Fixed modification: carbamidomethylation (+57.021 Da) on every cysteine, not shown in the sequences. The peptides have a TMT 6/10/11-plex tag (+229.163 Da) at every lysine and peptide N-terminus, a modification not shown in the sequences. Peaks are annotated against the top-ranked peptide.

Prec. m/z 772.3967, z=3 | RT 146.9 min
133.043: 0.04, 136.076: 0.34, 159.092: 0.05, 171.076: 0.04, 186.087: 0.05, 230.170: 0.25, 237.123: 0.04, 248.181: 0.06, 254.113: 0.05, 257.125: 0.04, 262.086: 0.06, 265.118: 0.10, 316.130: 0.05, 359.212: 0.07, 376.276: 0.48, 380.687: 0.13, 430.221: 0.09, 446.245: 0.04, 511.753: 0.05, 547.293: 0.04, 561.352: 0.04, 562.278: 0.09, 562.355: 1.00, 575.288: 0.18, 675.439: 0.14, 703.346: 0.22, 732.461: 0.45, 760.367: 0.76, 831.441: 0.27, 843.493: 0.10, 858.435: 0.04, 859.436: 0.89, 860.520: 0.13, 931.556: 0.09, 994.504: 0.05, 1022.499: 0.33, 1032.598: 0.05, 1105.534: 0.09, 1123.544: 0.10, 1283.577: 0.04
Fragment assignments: 133.043 immonium C(cam) | 136.076 immonium Y | 159.092 immonium W | 186.087 int. QG | 230.170 cleaved tag | 237.123 int. YT-CO | 257.125 int. AQG | 262.086 int. TC | 265.118 int. YT | 359.212 b1 | 376.276 y1 | 446.245 b2 | 547.293 a3 | 562.355 y2 | 575.288 b3 | 675.439 y3 | 703.346 b4 | 732.461 y4 | 760.367 b5 | 831.441 a6 | 843.493 y5-NH3 | 859.436 b6 | 860.520 y5 | 931.556 y6 | 994.504 a7 | 1022.499 b7 | 1032.598 y7 | 1105.534 b8-H2O | 1123.544 b8 | 1283.577 b9
Possible identities: {"ESEQGVYTCTAQGIWK": "99%"}
Calculated mass: 2314.1669 Da
Backbone bonds with an ion: 15 of 15
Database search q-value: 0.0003
Source protein: Complement C1r subcomponent (C1R, P00736)
Protein positions: 421-436
Measured neutral mass: 2314.168 Da
Order not fixed by the main ion series: none

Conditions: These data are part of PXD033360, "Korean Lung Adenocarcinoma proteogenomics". Source species: Homo sapiens. Experimental condition: material: lung tissue; clinical group: never-smoker lung adenocarcinoma without EGFR or ALK alteration; extract: tryptic peptides, high-pH reversed-phase fraction, global proteome; fraction: 12. Cleaved with trypsin. Precursors were fragmented using HCD; instrument: Q Exactive.